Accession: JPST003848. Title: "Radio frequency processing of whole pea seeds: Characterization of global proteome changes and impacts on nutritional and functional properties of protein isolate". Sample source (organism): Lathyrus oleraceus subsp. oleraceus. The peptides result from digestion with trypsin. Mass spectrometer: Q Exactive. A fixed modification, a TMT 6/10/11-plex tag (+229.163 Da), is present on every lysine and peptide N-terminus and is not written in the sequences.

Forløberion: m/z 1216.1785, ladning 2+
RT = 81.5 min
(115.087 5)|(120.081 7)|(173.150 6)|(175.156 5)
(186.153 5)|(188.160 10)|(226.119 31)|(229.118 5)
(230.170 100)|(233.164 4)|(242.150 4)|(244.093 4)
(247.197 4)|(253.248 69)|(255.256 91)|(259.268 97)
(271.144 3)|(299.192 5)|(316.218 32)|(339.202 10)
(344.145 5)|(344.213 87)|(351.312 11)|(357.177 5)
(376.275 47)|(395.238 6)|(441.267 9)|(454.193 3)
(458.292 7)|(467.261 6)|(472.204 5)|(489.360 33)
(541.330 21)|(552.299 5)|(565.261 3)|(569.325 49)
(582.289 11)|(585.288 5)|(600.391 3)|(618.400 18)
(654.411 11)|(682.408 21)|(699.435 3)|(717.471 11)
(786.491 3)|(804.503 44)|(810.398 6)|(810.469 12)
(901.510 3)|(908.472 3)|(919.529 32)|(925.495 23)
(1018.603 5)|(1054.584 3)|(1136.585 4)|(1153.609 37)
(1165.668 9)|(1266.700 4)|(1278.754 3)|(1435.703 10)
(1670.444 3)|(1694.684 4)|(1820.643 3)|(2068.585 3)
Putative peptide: NPQLQDLDIFVN(+0.98)SVEIK
How sure: firm, 99%
Modifications: deamidation on N12; Error: +0.5 ppm; Share of listed intensity explained: 66%; Bonds covered: 15 of 16; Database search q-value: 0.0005; Observed mass: 2430.342 Da
Explained peaks:
- y1, 376.275
- y2, 489.360
- y3, 618.400
- y4, 717.471
- y5, 804.503
- y6, 919.529
- y7, 1018.603
- y8, 1165.668
- y9, 1278.754
- b1, 344.213
- b2, 441.267
- b3, 569.325
- b4, 682.408
- b5, 810.469
- b6, 925.495
- b8, 1153.609
- b9, 1266.700
- y3-H2O, 600.391
- y5-H2O, 786.491
- b3-NH3, 552.299
- b6-NH3, 908.472
- b8-NH3, 1136.585
- a1, 316.218
- a3, 541.330
- a4, 654.411
- internal-PQ, 226.119
- internal-DL, 229.118
- internal-QL, 242.150
- internal-QD, 244.093
- internal-PQL, 339.202
- internal-DLD, 344.145
- internal-LQD, 357.177
- internal-PQLQ, 467.261
- internal-QDLD, 472.204
- internal-PQLQD, 582.289
- imm. F, 120.081
- cleaved tag, 230.170